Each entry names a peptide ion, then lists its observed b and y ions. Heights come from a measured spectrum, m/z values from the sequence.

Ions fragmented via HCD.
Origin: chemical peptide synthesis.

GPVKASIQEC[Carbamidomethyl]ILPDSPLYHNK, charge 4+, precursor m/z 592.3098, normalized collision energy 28
147.113  4 (y1)
155.081  7 (b2)
254.150  5 (b3)
261.156  7 (y2)
327.203  3 (b7 2+)
382.245  5 (b4)
386.211  9 (y6 2+)
391.232  11 (b8 2+)
395.208  2 (y10 3+)
398.215  9 (y3)
429.727  14 (y7 2+)
453.282  4 (b5)
455.753  7 (b9 2+)
486.247  4 (y12 3+)
487.241  3 (y8 2+)
535.767  100 (y9 2+)
540.314  13 (b6)
561.278  10 (y4)
592.309  77 (y10 2+)
648.851  8 (y11 2+)
653.398  25 (b7)
674.362  3 (y5)
728.866  13 (y12 2+)
771.415  17 (y6)
781.457  13 (b8)
793.388  9 (y13 2+)
858.447  15 (y7)
910.499  9 (b9)
973.474  10 (y8)
1070.530  55 (b10)
1183.611  9 (y10)
1296.695  2 (y11)

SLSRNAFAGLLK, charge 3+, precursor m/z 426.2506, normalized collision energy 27
147.113  8 (y1)
201.123  7 (b2)
260.197  9 (y2)
315.172  2 (b6 2+)
373.281  1 (y3)
430.302  11 (y4)
495.298  2 (y9 2+)
501.340  20 (y5)
538.814  100 (y10 2+)
558.299  4 (b5)
595.356  9 (y11 2+)
629.337  12 (b6)
648.408  6 (y6)
776.405  3 (b7)

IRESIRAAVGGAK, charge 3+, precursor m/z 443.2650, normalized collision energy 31
147.113  71 (y1)
218.150  9 (y2)
270.192  7 (b2)
275.171  4 (y3)
332.193  7 (y4)
378.230  6 (b6 2+)
399.235  4 (b3)
413.748  1 (b7 2+)
421.764  1 (y9 2+)
431.261  7 (y5)
449.267  5 (b8 2+)
465.280  4 (y10 2+)
486.267  5 (b4)
498.801  5 (b9 2+)
502.298  4 (y6)
527.312  13 (b10 2+)
529.801  12 (y11 2+)
555.823  77 (b11 2+)
573.336  7 (y7)
591.341  100 (b12 2+)
755.452  1 (b6)